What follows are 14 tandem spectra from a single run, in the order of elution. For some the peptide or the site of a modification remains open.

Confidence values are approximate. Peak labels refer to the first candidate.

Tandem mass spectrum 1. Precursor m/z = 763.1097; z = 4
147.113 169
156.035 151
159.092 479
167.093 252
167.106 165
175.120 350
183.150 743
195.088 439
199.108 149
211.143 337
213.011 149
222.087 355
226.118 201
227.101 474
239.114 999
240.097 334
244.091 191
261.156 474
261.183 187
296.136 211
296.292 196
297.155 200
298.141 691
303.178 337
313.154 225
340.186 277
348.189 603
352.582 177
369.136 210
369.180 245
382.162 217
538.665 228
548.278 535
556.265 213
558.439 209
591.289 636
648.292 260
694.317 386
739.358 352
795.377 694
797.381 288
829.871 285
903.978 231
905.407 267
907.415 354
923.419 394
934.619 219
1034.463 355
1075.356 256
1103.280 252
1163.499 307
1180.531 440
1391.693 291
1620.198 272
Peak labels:
| m/z | ion |
|---|---|
| 147.113 | y1 |
| 159.092 | imm(W) |
| 239.114 | b2 |
| 261.156 | y2 |
| 296.136 | b3 |
| 298.141 | internal PEA |
| 340.186 | internal PIE |
| 348.189 | y3 |
| 382.162 | b8^2+ |
| 591.289 | y5 |
| 648.292 | b7 |
| 694.317 | b14^2+ |
| 795.377 | y7 |
| 829.871 | b17^2+ |
| 923.419 | y8 |
| 1034.463 | y9-NH3 |
| 1163.499 | y10-NH3 |
| 1180.531 | y10 |
Call: THGAGHSN[Deamidated]NVGKEPEAAPIEQQGFGWSNK with an M+1 precursor
Chance of being right: 0.70
Could also be: THGAGHSNN[Deamidated]VGKEPEAAPIEQQGFGWSNK with an M+1 precursor (0.20)
Measured neutral mass: 3048.410 Da (M+1 peak)

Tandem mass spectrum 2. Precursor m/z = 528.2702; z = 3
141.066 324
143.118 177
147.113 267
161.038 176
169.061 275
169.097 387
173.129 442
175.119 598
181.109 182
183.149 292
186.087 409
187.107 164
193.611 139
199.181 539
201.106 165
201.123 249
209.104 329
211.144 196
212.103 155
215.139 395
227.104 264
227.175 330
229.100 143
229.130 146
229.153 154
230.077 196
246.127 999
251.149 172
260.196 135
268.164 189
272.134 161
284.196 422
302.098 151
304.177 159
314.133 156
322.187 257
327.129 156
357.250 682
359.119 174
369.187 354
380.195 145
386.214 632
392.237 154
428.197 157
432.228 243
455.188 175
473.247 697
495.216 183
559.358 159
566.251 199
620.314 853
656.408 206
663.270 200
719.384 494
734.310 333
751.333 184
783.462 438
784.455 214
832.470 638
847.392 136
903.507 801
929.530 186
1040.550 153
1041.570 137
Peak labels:
| m/z | ion |
|---|---|
| 169.061 | b2-NH3 |
| 175.119 | y1 |
| 186.087 | b2 |
| 193.611 | y3^2+ |
| 272.134 | y2-NH3 |
| 284.196 | internal ALV |
| 322.187 | internal IHA |
| 359.119 | internal NDE |
| 369.187 | y3-NH3 |
| 380.195 | internal EIH |
| 386.214 | y3 |
| 473.247 | y4 |
| 620.314 | y5 |
| 663.270 | b6-NH3 |
| 719.384 | y6 |
| 734.310 | b7-NH3 |
| 751.333 | b7 |
| 832.470 | y7 |
| 847.392 | b8-NH3 |
| 903.507 | y8 |
Call: ANDEIHALVFSPNR
Chance of being right: 0.99
PTMs: none | Elemental formula: C69H107N21O22 | Calculated monoisotopic mass: 1581.7900 Da | Measured neutral mass: 1581.789 Da

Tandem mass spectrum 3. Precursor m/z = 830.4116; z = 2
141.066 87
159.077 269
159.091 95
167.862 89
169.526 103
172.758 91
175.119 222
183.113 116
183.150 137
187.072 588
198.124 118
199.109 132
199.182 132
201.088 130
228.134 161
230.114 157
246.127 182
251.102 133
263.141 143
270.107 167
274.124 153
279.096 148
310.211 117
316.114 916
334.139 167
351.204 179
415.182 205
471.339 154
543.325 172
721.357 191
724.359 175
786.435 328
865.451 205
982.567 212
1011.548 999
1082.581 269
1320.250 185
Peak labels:
| m/z | ion |
|---|---|
| 159.077 | a2 |
| 187.072 | b2 |
| 201.088 | internal AE |
| 263.141 | internal VY |
| 270.107 | internal GPN[Deamidated] |
| 316.114 | b3 |
| 415.182 | b4 |
| 786.435 | y8 |
| 1011.548 | y10 |
| 1082.581 | y11 |
Call: DAEVYAPQSGPN[Deamidated]GLIK
Chance of being right: 0.75
Measured neutral mass: 1658.809 Da

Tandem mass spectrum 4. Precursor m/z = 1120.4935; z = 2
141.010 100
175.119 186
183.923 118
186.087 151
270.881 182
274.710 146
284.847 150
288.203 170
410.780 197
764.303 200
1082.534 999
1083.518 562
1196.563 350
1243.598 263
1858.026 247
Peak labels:
| m/z | ion |
|---|---|
| 175.119 | y1 |
| 186.087 | b2 |
| 288.203 | y2 |
| 1082.534 | y8 |
| 1196.563 | y9 |
Call: NAAGEEEN[Deamidated]DLNPNQYYEIR
Chance of being right: 0.55
Could also be: NAAGEEENDLNPNQYYEIR with an M+1 precursor (0.20); N[Deamidated]AAGEEENDLNPNQYYEIR (0.05)
Measured neutral mass: 2238.972 Da

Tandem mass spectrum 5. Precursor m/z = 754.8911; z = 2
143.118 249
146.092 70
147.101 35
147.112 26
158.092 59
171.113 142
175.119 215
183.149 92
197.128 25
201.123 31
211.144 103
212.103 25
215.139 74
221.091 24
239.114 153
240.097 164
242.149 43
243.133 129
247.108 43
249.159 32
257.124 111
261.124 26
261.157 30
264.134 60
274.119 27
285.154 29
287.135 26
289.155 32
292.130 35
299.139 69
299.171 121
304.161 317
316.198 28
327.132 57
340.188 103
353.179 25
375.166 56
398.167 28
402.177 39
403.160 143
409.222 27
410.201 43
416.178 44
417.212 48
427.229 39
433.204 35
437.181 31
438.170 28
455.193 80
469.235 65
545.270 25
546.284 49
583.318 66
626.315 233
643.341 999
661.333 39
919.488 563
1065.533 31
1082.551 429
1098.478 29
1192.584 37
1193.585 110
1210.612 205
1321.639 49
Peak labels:
| m/z | ion |
|---|---|
| 143.118 | a2 |
| 158.092 | y1-NH3 |
| 171.113 | b2 |
| 175.119 | y1 |
| 183.149 | internal IP-CO |
| 211.144 | internal IP |
| 215.139 | internal LE-CO |
| 242.149 | internal LQ |
| 243.133 | internal LE |
| 257.124 | internal QQ |
| 264.134 | internal QY-CO |
| 287.135 | y2-NH3 |
| 292.130 | internal QY |
| 299.139 | internal YY-CO |
| 299.171 | b3 |
| 304.161 | y2 |
| 327.132 | internal YY |
| 340.188 | internal PLE |
| 409.222 | b4-H2O |
| 410.201 | b4-NH3 |
| 416.178 | y3-NH3 |
| 427.229 | b4 |
| 433.204 | y3 |
| 455.193 | internal QYY |
| 546.284 | y4 |
| 626.315 | y5-NH3 |
| 643.341 | y5 |
| 919.488 | y7 |
| 1065.533 | y8-NH3 |
| 1082.551 | y8 |
| 1193.585 | y9-NH3 |
| 1210.612 | y9 |
| 1321.639 | y10-NH3 |
Call: GLQQYYIPLEER
Chance of being right: 0.99
PTMs: none | Elemental formula: C69H105N17O21 | Calculated monoisotopic mass: 1507.7671 Da | Measured neutral mass: 1507.768 Da

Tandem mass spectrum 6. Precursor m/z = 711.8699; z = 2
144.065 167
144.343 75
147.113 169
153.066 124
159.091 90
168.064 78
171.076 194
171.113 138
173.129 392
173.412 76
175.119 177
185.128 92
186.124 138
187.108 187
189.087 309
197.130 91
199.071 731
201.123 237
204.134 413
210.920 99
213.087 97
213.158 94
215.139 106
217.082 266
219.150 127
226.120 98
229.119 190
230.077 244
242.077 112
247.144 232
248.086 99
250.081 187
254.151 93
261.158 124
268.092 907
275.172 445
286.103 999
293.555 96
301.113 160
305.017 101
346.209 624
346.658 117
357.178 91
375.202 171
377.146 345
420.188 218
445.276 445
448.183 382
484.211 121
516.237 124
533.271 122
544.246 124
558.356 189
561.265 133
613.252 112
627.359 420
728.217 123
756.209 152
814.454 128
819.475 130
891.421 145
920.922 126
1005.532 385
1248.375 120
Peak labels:
| m/z | ion |
|---|---|
| 147.113 | y1 |
| 186.124 | y2-H2O |
| 187.108 | y2-NH3 |
| 189.087 | a2 |
| 199.071 | b2-H2O |
| 204.134 | y2 |
| 217.082 | b2 |
| 275.172 | y3 |
| 286.103 | b3-H2O |
| 301.113 | internal ADN |
| 346.209 | y4 |
| 375.202 | internal NFI |
| 377.146 | internal DNF |
| 445.276 | y5 |
| 448.183 | internal ADNF |
| 558.356 | y6 |
| 819.475 | y8 |
| 1005.532 | y10 |
Call: DTSIADNFIVAAGK with an M+1 precursor
Chance of being right: 0.99
PTMs: none | Elemental formula: C62H100N16O22 | Calculated monoisotopic mass: 1420.7198 Da | Measured neutral mass: 1421.725 Da (M+1 peak)

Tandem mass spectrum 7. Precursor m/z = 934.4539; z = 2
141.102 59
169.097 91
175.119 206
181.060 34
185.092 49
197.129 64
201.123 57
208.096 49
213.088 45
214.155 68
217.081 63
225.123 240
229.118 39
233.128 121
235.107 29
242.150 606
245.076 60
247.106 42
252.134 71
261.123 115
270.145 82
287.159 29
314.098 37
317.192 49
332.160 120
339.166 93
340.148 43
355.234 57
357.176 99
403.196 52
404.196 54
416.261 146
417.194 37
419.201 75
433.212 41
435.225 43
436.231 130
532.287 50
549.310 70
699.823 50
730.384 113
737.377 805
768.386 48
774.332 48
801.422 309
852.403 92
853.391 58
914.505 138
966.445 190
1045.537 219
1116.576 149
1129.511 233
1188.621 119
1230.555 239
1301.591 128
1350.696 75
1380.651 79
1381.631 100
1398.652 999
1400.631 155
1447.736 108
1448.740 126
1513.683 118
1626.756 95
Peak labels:
| m/z | ion |
|---|---|
| 141.102 | internal PA-CO |
| 169.097 | internal PA |
| 175.119 | y1 |
| 185.092 | internal DP-CO |
| 201.123 | internal LD-CO |
| 213.088 | internal DP |
| 214.155 | a2 |
| 225.123 | b2-NH3 |
| 229.118 | internal LD |
| 242.150 | b2 |
| 252.134 | internal PAT-H2O |
| 270.145 | internal PAT |
| 355.234 | b3 |
| 357.176 | internal QLD |
| 419.201 | y4-NH3 |
| 433.212 | internal PATY |
| 436.231 | y4 |
| 532.287 | y5-NH3 |
| 549.310 | y5 |
| 699.823 | y13^2+ |
| 737.377 | y7 |
| 852.403 | y8 |
| 966.445 | y9 |
| 1129.511 | y10 |
| 1230.555 | y11 |
| 1301.591 | y12 |
| 1381.631 | y13-NH3 |
| 1398.652 | y13 |
| 1513.683 | y14 |
| 1626.756 | y15 |
Call: IQLDPATYNN[Deamidated]GMIGGFR
Chance of being right: 0.99
PTMs: deamidation on N10 | Elemental formula: C82H126N22O26S | Calculated monoisotopic mass: 1866.8934 Da | Measured neutral mass: 1866.893 Da

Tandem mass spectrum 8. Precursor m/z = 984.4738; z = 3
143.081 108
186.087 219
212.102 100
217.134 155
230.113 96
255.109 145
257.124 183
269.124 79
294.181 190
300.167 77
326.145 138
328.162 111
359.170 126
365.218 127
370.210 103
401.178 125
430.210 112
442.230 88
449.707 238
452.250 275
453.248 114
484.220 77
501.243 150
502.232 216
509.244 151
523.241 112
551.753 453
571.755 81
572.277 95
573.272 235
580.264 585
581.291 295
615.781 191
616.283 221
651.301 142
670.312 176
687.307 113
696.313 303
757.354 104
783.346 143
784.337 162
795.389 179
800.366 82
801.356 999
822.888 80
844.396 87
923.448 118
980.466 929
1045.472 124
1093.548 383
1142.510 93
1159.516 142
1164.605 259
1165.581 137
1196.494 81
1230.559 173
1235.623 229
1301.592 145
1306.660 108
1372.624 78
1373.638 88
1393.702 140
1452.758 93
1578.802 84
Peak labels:
| m/z | ion |
|---|---|
| 143.081 | internal AA |
| 186.087 | internal GQ |
| 212.102 | internal NP |
| 230.113 | internal SAA |
| 257.124 | internal AGQ |
| 269.124 | internal GNP |
| 294.181 | y2 |
| 326.145 | internal GGNP |
| 328.162 | internal AAGQ |
| 359.170 | internal NPF |
| 365.218 | y3 |
| 370.210 | internal ALGQ |
| 430.210 | internal PFGGA |
| 452.250 | y4 |
| 484.220 | b5-H2O |
| 501.243 | internal PFGGAA |
| 502.232 | b5 |
| 573.272 | b6 |
| 581.291 | y5 |
| 687.307 | b8 |
| 696.313 | y6 |
| 783.346 | b9-H2O |
| 784.337 | b9-NH3 |
| 795.389 | y7 |
| 801.356 | b9 |
| 923.448 | y8 |
| 980.466 | y9 |
| 1045.472 | b11 |
| 1093.548 | y10 |
| 1159.516 | b13 |
| 1230.559 | b14 |
| 1235.623 | y12 |
| 1301.592 | b15 |
| 1306.660 | y13 |
| 1372.624 | b16 |
| 1373.638 | b16 isotope |
| 1393.702 | y14 |
Call: PMTTAAGGNPFGGAAAGQSAAALGQVDESAFK with an M+1 precursor
Chance of being right: 0.40
Could also be: MPTTAAGGNPFGGAAAGQSAAALGQVDESAFK with an M+1 precursor (0.30)
Measured neutral mass: 2950.400 Da (M+1 peak)

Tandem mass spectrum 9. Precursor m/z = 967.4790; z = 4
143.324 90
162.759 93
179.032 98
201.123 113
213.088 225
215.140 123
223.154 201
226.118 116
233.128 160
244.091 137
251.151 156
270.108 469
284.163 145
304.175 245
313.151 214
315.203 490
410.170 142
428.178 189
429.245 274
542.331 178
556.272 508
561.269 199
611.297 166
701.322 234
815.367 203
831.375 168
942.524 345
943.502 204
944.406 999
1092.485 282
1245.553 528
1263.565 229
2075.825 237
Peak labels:
| m/z | ion |
|---|---|
| 201.123 | y2-NH3 |
| 213.088 | internal PD |
| 215.140 | internal TL |
| 223.154 | a2 |
| 244.091 | internal EN |
| 251.151 | b2 |
| 270.108 | internal PGD |
| 304.175 | b3-H2O |
| 315.203 | y3 |
| 428.178 | internal PGDAS |
| 429.245 | y4 |
| 542.331 | y5 |
| 556.272 | internal PGDASK |
| 701.322 | b6 |
| 815.367 | b7 |
| 942.524 | y9 |
| 944.406 | b8 |
| 1245.553 | b11-H2O |
| 1263.565 | b11 |
Call: HIASYENEFATLPGDASKPYTVYGPDVAEVTLNPAK with an M+2 precursor
Chance of being right: 0.90
PTMs: none | Elemental formula: C175H262N42O57 | Calculated monoisotopic mass: 3863.8894 Da | Measured neutral mass: 3865.887 Da (M+2 peak)

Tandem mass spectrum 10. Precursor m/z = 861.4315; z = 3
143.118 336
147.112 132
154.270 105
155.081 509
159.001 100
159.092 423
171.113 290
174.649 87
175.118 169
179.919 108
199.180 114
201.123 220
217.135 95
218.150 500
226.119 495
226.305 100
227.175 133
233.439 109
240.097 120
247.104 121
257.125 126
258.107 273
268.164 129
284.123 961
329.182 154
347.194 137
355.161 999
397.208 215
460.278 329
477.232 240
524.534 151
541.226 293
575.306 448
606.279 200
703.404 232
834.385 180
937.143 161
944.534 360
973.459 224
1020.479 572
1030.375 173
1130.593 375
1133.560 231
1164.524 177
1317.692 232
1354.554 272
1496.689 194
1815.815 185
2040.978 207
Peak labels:
| m/z | ion |
|---|---|
| 143.118 | a2 |
| 147.112 | y1 |
| 159.092 | imm(W) |
| 171.113 | b2 |
| 201.123 | y2-NH3 |
| 218.150 | y2 |
| 240.097 | internal GEA-H2O |
| 258.107 | internal GEA |
| 268.164 | internal LPG |
| 284.123 | internal PGE |
| 329.182 | y3-H2O |
| 347.194 | y3 |
| 355.161 | internal PQE |
| 397.208 | internal LPGE |
| 460.278 | y4 |
| 541.226 | internal PQEGE |
| 575.306 | y5 |
| 703.404 | y6 |
| 944.534 | y8 |
| 1130.593 | y10 |
Call: GLLPGEAPQEGESWADIQKDLEAK with an M+1 precursor
Chance of being right: 0.90
PTMs: none | Elemental formula: C113H177N29O40 | Calculated monoisotopic mass: 2580.2708 Da | Measured neutral mass: 2581.273 Da (M+1 peak)

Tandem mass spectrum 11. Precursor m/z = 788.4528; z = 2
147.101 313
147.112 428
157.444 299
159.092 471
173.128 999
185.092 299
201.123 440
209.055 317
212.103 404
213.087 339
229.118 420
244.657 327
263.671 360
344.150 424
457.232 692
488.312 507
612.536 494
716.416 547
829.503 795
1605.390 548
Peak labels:
| m/z | ion |
|---|---|
| 147.112 | y1 |
| 173.128 | a2 |
| 201.123 | b2 |
| 716.416 | y6 |
| 829.503 | y7 |
Call: SLQTAFVILDEVIK
Chance of being right: 0.90
PTMs: none | Elemental formula: C73H122N16O22 | Calculated monoisotopic mass: 1574.8920 Da | Measured neutral mass: 1574.891 Da

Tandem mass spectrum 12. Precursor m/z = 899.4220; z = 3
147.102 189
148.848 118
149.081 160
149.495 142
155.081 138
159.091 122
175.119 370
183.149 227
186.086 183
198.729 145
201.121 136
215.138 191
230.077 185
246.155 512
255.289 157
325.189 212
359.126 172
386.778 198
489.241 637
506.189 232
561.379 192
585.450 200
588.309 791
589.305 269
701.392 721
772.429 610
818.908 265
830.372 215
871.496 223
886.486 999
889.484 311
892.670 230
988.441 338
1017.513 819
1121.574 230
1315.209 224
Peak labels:
| m/z | ion |
|---|---|
| 155.081 | internal GP |
| 175.119 | y1 |
| 186.086 | internal NA |
| 230.077 | internal ND |
| 246.155 | y2 |
| 325.189 | internal PLN |
| 489.241 | y4 |
| 506.189 | internal DFQD |
| 588.309 | y5 |
| 701.392 | y6 |
| 772.429 | y7 |
| 988.441 | b9 |
| 1017.513 | y9 |
Call: TGPLNDFQDALFDNEMNALVNEAR with an M+2 precursor
Chance of being right: 0.90
PTMs: none | Elemental formula: C115H176N32O41S | Calculated monoisotopic mass: 2693.2391 Da | Measured neutral mass: 2695.244 Da (M+2 peak)

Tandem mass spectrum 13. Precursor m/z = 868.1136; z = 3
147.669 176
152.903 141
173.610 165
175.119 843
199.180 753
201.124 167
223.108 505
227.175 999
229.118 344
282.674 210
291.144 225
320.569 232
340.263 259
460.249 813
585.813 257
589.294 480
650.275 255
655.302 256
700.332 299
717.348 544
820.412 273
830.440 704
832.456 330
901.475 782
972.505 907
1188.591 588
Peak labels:
| m/z | ion |
|---|---|
| 175.119 | y1 |
| 199.180 | a2 |
| 201.124 | internal LD-CO |
| 227.175 | b2 |
| 229.118 | internal LD |
| 340.263 | b3 |
| 460.249 | y4 |
| 589.294 | y5 |
| 700.332 | y6-NH3 |
| 717.348 | y6 |
| 830.440 | y7 |
| 901.475 | y8 |
| 972.505 | b9 |
| 1188.591 | y11 |
Call: LLLLDESTSALDAASEAALQEGLDR with an M+1 precursor
Chance of being right: 0.90
PTMs: none | Elemental formula: C110H185N29O43 | Calculated monoisotopic mass: 2600.3181 Da | Measured neutral mass: 2601.319 Da (M+1 peak)

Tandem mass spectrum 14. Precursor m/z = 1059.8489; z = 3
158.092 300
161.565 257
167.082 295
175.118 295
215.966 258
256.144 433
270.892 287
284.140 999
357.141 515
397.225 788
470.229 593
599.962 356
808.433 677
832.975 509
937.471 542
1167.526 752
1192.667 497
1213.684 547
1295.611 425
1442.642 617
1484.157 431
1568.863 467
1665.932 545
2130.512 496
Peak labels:
| m/z | ion |
|---|---|
| 158.092 | a2 |
| 175.118 | y1 |
| 357.141 | internal PSGD |
| 397.225 | internal IPW |
| 808.433 | y8 |
| 937.471 | y9 |
| 1167.526 | y11 |
| 1442.642 | y13 |
Call: GQQPSGDLIPWLVSQQFQDDEFASLSGAR with an M+1 precursor
Chance of being right: 0.60
Measured neutral mass: 3176.525 Da (M+1 peak)

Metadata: organism=Madurella mycetomatis. Sample conditions: strain: MM55; material: mycelia; treatment: iron limitation; time: 7 days; medium: iron-deplete yeast nitrogen base with glucose and glutamine, pH 6.5; extract: SDS lysate, FASP tryptic digest. Protease used: trypsin. Instrument: Q Exactive; fragmentation: HCD.